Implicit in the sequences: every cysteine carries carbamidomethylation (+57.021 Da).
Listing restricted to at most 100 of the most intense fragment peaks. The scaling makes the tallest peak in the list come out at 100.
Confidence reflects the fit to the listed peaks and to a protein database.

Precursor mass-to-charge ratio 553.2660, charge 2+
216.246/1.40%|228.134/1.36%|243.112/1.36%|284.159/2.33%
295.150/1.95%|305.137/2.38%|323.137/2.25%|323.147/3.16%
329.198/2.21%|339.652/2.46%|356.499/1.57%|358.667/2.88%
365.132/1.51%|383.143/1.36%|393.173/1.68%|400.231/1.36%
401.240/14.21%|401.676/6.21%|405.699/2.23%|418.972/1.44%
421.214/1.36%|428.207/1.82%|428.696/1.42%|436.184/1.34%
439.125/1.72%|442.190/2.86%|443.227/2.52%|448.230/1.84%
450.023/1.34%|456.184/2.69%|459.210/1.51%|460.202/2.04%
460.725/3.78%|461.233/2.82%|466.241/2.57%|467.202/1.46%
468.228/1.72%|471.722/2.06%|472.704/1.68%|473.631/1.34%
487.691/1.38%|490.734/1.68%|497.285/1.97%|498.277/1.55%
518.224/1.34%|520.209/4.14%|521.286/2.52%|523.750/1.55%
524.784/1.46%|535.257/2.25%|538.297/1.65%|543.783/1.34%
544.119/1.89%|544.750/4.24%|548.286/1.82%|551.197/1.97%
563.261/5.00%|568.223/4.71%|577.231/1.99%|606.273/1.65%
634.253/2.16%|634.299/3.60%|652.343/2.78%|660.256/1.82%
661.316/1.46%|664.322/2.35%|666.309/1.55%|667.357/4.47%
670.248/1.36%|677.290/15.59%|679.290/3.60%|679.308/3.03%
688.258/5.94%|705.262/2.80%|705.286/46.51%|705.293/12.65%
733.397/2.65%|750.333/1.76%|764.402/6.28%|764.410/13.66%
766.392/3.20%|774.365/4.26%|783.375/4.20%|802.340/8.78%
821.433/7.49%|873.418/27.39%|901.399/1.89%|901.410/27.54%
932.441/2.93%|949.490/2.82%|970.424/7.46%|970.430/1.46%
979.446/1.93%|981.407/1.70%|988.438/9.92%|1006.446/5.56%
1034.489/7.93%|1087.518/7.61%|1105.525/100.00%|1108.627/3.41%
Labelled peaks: y4 (401.240), y5 (538.297), y6 (652.343), y7 (783.375), y8++ (460.725), y10 (1034.489), b4 (323.147), b6 (568.223), b7 (705.286), b8 (802.340), b8++ (401.676), b9 (901.410), b10 (988.438), b4-H2O (305.137), b5-H2O (436.184), b6-NH3 (551.197), b7-NH3 (688.258), b10-H2O (970.430), a4 (295.150), a7 (677.290), a9 (873.418), precursor-NH3++ (544.750), precursor (1105.525), int PVS (284.159), int NHPV (448.230), int HMNH (520.209)
Assignment: AGGHMNHPVSV
Conf.: 0.99
PTMs: none | Precursor mass error: +3.6 ppm | Explained intensity: 61% | Bond coverage: 9 of 10 | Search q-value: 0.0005 | Protein: Alpha/beta hydrolase family protein (CCNA_01943, A0A0H3C8L2) | Protein positions: 37-47 | Order not fixed by the main ion series: none

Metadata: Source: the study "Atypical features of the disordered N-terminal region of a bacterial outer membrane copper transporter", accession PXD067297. Source organism: Caulobacter vibrioides NA1000. Recorded for this sample: strain: NA1000; medium: PYE. Proteins were cut into peptides with trypsin. Instrument = timsTOF Pro.